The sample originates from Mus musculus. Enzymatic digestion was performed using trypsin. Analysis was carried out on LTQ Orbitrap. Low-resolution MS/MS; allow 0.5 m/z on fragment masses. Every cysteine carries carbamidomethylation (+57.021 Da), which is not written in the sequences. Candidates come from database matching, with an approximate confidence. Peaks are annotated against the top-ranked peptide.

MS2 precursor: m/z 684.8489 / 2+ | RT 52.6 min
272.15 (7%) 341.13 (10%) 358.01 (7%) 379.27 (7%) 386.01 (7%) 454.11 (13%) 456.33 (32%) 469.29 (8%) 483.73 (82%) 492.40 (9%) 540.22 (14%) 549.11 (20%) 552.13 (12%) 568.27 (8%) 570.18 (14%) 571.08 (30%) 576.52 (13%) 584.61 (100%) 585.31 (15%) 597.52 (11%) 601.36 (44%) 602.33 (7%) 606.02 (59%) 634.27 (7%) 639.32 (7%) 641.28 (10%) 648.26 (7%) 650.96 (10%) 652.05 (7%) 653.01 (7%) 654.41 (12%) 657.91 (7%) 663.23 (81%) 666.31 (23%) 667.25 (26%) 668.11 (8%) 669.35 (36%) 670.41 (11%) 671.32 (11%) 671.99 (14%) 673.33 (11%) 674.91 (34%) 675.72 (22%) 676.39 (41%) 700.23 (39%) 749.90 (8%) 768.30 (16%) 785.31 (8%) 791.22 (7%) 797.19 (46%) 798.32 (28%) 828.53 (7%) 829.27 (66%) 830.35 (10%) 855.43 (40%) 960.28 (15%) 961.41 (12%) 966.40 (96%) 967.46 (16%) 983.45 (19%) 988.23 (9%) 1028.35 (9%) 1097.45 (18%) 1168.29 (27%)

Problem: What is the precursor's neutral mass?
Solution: Result 1367.683 Da; calc: (m/z − 1.00728) × 2.

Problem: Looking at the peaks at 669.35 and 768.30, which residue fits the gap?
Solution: The two peaks differ by 98.95; this matches valine (V), residue mass 99.07.

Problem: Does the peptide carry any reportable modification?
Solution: Modified: yes (a heavy SILAC label on R11).

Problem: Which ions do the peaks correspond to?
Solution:
ion	m/z
y_2+ +CR[Label:13C(6)]	341.13
y_3+ +L	454.11
y_4+ +F	601.36
y_5+ +V	700.23
y_6+ +E	829.27
y_7+ +H	966.40
y_7++	483.73
y_8+ +M	1097.45
y_8++	549.11
y_9+ +A	1168.29
y_9++	584.61
y_10++ +V	634.27
b_3+ +TVA	272.15
b_5+ +MH	540.22
b_6+ +E	669.35
b_7+ +V	768.30
b_9+ +FL	1028.35
b_4-NH3+	386.01
a_6+	641.28
y_4+ iso1	602.33
b_6+ iso1	670.41
y_6+ iso1	830.35
y_7+ iso1	967.46

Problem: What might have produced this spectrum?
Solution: TVAMHEVFLCR[Label:13C(6)] (0.99)

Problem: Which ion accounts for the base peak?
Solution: The identity of the m/z 584.61 peak is y_9++: the last 9 residues (AMHEVFLCR), charge 2+.

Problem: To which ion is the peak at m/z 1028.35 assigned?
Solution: m/z 1028.35 is labelled b_9+, which refers to the first 9 residues (TVAMHEVFL), charge 1+.

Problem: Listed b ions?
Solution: b3, b5, b6, b7 and b9.

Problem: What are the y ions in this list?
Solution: y2, y3, y4, y5, y6, y7, y8, y9 and y10.